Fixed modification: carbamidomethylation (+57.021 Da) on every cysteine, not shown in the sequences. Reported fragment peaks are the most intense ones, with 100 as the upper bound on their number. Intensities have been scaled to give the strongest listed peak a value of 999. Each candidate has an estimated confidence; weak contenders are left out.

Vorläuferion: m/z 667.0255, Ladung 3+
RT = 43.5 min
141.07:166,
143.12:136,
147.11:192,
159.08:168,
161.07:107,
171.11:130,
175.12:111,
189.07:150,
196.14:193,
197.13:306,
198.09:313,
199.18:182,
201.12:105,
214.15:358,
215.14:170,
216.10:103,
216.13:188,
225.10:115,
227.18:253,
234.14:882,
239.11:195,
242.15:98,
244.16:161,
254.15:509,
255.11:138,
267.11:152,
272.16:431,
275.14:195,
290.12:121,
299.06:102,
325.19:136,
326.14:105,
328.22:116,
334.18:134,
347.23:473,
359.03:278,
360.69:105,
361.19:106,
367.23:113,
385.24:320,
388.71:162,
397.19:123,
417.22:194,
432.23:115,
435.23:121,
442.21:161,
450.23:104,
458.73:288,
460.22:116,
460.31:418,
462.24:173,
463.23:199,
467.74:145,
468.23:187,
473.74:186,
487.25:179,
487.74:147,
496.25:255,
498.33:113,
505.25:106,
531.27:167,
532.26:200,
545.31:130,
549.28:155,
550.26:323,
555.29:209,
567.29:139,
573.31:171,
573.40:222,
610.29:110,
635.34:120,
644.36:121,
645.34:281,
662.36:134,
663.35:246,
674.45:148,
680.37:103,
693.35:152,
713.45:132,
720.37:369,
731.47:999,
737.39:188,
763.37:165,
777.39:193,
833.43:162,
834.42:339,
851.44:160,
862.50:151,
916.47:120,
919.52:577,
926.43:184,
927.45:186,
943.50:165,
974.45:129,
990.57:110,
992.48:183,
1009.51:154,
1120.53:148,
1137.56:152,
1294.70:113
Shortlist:
- QITHSLGGGTGAGMGTLLISK (0.99)
Modifications: none
Elemental formula: C85H147N25O28S
Intensity explained: 72%
Cleavages seen: 15 of 20
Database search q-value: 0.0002
Peptide ends: one end was not made by the enzyme
Order not shown by the fragments: Q1-I2, T3-S5, T10-G11
Ion assignments: int(GT-H2O) (141.07); int(LG-CO) (143.12); y1 (147.11); int(GT) (159.08); int(GM-CO) (161.07); int(LG) (171.11); int(GM) (189.07); int(IT-H2O) (197.13); int(GGT-H2O) (198.09); int(LL-CO) (199.18); int(SL) (201.12); a2 (214.15); int(IT) (215.14); int(GGT) (216.10); y2-H2O (216.13); int(HS) (225.10); int(LL) (227.18); y2 (234.14); int(TH) (239.11); b2 (242.15); int(GTL-H2O) (254.15); int(GTL) (272.16); b5-H2O++ (275.14); int(MGT) (290.12); b3-H2O (325.19); int(THS) (326.14); int(TLL) (328.22); y3 (347.23); b7-NH3++ (360.69); int(GTLL) (385.24); b8-H2O++ (388.71); b9-H2O++ (417.22); y4 (460.31); b4-H2O (462.24); b4-NH3 (463.23); b10-H2O++ (467.74); b10-NH3++ (468.23); b11-H2O++ (496.25); b11++ (505.25); b12-NH3++ (532.26); b5-H2O (549.28); b5-NH3 (550.26); b5 (567.29); y5 (573.40); b6-H2O (662.36); b6-NH3 (663.35); y6 (674.45); b6 (680.37); y7-H2O (713.45); b7-NH3 (720.37); y7 (731.47); b7 (737.39); b8-NH3 (777.39); b9-H2O (833.43); b9-NH3 (834.42); b9 (851.44); y8 (862.50); y9 (919.52); y10 (990.57); b11-NH3 (992.48); b11 (1009.51); b13-NH3 (1120.53); b13 (1137.56)

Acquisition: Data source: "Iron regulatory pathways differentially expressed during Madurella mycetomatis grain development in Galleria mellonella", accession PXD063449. Origin (species): Madurella mycetomatis. Experimental condition: strain: MM55; material: mycelia; treatment: iron limitation; time: 7 days; medium: iron-deplete yeast nitrogen base with glucose and glutamine, pH 6.5; extract: SDS lysate, FASP tryptic digest. The digest was prepared with trypsin. Tandem mass spectra were obtained on Q Exactive by means of HCD fragmentation.